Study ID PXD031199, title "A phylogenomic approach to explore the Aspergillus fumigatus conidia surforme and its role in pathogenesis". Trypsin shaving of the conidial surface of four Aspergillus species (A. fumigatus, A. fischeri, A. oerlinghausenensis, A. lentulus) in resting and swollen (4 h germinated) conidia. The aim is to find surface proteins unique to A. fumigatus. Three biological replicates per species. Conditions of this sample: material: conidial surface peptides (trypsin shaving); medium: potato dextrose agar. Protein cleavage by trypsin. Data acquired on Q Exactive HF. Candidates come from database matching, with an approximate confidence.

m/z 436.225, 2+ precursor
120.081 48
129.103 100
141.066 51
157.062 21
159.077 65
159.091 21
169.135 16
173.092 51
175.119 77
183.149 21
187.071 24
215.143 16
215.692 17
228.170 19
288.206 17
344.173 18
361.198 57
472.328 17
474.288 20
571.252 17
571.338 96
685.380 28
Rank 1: GENPLWR
Confidence: 0.99
Not ruled out: -
PTMs: none | Chemical formula: C39H58N12O11 | Calculated monoisotopic mass: 870.4348 Da | Precursor neutral mass: 870.435 Da | Specificity: one end was not made by the enzyme | Residues whose order the peaks leave open: G1-E2
Fragment matches:
* 159.077 = a2
* 159.091 = imm(W)
* 175.119 = y1
* 187.071 = b2
* 344.173 = y2-NH3
* 361.198 = y2
* 474.288 = y3
* 571.338 = y4
* 685.380 = y5